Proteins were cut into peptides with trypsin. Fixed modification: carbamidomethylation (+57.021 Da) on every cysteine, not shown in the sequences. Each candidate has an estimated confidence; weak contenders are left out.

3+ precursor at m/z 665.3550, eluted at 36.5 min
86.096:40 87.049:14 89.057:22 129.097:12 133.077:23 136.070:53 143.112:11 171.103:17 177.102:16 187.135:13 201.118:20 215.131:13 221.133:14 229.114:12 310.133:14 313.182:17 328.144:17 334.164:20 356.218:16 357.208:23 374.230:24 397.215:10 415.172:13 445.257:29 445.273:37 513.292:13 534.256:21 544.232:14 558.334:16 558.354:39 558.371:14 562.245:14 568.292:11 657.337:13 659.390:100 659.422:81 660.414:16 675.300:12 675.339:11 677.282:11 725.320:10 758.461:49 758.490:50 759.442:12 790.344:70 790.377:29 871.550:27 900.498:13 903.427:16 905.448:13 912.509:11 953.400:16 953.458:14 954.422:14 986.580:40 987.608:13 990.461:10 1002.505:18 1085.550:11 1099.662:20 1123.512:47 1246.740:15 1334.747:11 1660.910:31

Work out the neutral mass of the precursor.
Subtract 1.00728 from the m/z and multiply the result by 3: 1993.043 Da.

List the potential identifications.
GIYPTESFIDIVTLAQVK - 0.99

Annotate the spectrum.
374.23 = y3 | 445.27 = y4 | 558.35 = y5 | 659.39 = y6 | 758.49 = y7 | 871.55 = y8 | 986.58 = y9 | 1099.66 = y10 | 1246.74 = y11 | 1660.91 = y15 | 912.51 = y16^2 | 1123.51 = b10 | 357.21 = y3-NH3 | 313.18 = int. LAQ | 562.25 = int. PTESF | 86.10 = immonium L/I

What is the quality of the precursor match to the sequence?
Calc. m/z 665.3663, error -17.0 ppm.